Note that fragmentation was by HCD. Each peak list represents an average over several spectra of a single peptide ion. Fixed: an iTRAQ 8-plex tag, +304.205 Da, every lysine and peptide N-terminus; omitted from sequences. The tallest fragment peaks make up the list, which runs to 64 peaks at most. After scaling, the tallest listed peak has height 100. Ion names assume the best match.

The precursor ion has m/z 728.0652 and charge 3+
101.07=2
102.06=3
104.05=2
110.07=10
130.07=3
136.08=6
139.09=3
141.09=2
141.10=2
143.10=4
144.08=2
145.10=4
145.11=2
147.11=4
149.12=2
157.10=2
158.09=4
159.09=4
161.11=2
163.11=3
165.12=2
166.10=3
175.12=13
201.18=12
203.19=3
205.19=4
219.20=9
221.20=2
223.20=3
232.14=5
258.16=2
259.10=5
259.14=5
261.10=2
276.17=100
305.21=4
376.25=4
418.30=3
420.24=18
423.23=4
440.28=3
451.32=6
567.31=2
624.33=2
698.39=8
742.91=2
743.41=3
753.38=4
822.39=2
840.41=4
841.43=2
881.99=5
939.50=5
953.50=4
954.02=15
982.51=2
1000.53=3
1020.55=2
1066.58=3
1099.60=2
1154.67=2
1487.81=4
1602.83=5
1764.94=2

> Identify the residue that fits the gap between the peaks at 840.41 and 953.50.
Gap 113.09: leucine or isoleucine (L/I), residue mass 113.08.

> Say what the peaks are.
y1 +R	175.12
y2 +T	276.17
y6	698.39
y15(2+)	881.99
b1 +D	420.24
b2 +F	567.31
b3 +G	624.33
b4 +E	753.38
b5 +S	840.41
b6 +L	953.50
b7 +L	1066.58
b10(2+) +VYR	742.91
b14(2+)	954.02
y1-NH3	158.09
y2-H2O	258.16
y2-NH3	259.14
y8-NH3	1000.53
y9-NH3	1099.60
b5-H2O	822.39
int. PPID	423.23
imm. E	102.06
imm. Y	136.08
tag ion	305.21
b10(2+) M+1	743.41

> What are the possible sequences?
DFGESLLVYRPPIDTR [almost certain]

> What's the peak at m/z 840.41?
The annotation at m/z 840.41 is b5, which stands for the first 5 residues (DFGES), charge 1+.

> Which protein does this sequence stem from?
Respiratory nitrate reductase 1 alpha chain (narG, P09152), residues 1054 to 1069.

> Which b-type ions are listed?
b1, b2, b3, b4, b5, b6, b7, b10 and b14.

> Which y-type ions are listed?
y1, y2, y6 and y15.